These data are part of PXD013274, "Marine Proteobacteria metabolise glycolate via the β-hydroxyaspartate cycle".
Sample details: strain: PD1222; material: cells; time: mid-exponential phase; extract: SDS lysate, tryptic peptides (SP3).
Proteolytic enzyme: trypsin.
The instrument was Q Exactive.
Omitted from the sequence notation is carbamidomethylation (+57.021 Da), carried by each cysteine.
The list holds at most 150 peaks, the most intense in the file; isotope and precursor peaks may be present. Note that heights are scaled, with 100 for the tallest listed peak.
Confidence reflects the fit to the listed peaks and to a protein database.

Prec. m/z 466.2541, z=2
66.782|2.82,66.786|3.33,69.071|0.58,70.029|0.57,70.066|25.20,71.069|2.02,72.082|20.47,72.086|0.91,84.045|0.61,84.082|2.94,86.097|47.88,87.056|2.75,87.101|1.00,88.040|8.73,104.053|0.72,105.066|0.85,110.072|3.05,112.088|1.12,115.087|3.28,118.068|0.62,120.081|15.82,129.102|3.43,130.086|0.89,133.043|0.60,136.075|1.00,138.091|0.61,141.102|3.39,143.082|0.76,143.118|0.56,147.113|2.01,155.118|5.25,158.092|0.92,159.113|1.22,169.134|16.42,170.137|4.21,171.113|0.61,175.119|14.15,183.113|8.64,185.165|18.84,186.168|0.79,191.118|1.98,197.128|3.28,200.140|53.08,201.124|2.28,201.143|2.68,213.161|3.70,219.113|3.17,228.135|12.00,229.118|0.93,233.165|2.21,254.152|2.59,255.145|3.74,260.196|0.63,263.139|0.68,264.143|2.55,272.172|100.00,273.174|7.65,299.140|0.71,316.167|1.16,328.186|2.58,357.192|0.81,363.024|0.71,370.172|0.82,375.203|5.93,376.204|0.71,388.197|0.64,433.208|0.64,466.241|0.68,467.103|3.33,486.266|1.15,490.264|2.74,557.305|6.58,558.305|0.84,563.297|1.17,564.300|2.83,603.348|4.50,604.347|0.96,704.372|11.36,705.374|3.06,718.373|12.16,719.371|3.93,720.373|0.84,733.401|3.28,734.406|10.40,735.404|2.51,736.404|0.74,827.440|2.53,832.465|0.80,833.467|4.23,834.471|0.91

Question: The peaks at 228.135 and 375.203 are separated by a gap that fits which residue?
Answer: The separation is 147.068, consistent with phenylalanine (F) at residue mass 147.068.

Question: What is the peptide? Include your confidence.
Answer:
1. NLFAVDPR	secure

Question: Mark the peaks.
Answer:
70.066 → Imm-P
71.069 → Imm-P M+1
72.082 → Imm-V
86.097 → Imm-L/I
87.056 → a1
87.101 → Imm-L/I M+1
88.040 → Imm-D
112.088 → Imm-R-NH3
120.081 → Imm-F
143.118 → AV-CO internal
158.092 → y1-NH3
171.113 → AV internal
175.119 → y1
191.118 → FA-CO internal
200.140 → a2
201.143 → a2 M+1
219.113 → FA internal
228.135 → b2
255.145 → y2-NH3
272.172 → y2
273.174 → y2 M+1
357.192 → b3-H2O
370.172 → y3-NH3
375.203 → b3
376.204 → b3 M+1
433.208 → FAVD internal
486.266 → y4
557.305 → y5
558.305 → y5 M+1
704.372 → y6
705.374 → y6 M+1
Probably co-isolated: VIDLSLDR, charge 2, m/z 465.77; its peaks: b2 213.161, b3 328.186, y4 490.264, y5 603.348, y6 718.373